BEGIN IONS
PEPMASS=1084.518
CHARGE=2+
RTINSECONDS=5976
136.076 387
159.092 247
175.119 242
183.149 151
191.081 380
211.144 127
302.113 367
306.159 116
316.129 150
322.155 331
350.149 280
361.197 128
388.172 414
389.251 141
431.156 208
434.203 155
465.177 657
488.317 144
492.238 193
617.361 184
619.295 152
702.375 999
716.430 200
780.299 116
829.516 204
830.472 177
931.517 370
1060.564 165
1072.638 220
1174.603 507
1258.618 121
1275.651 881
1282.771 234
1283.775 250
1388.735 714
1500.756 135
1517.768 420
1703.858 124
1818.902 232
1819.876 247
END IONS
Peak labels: y1+ (175.119), y2+ (306.159), y3+ (492.238), y5+ (702.375), y6+ (830.472), y7+ (931.517), y8+ (1060.564), y9+ (1174.603), y10+ (1275.651), y11+ (1388.735), y12+ (1517.768), y13+ (1703.858), b2+ (350.149), b3+ (465.177), b5+ (780.299), y10-NH3+ (1258.618), y12-NH3+ (1500.756), a2+ (322.155), PI-CO internal (183.149), PI internal (211.144), WD internal (302.113), WE internal (316.129), DWE internal (431.156), imm Y (136.076), imm W (159.092)
Sequence: YWDWELTNETKPIWMR, 99%
Elemental formula: C102H142N24O27S
Theoretical neutral mass: 2167.0197 Da
Source protein: Endoplasmin isogeny (KK1_033479, A0A151RR65)
Position in protein: 329-344
Species: Cajanus cajan
Order taken from the database: Y1-W2, P12-I13

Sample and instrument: Material from Cajanus cajan was analysed. Conditions of this sample: material: leaf. Proteolytic enzyme: trypsin. Instrument used: Q Exactive HF.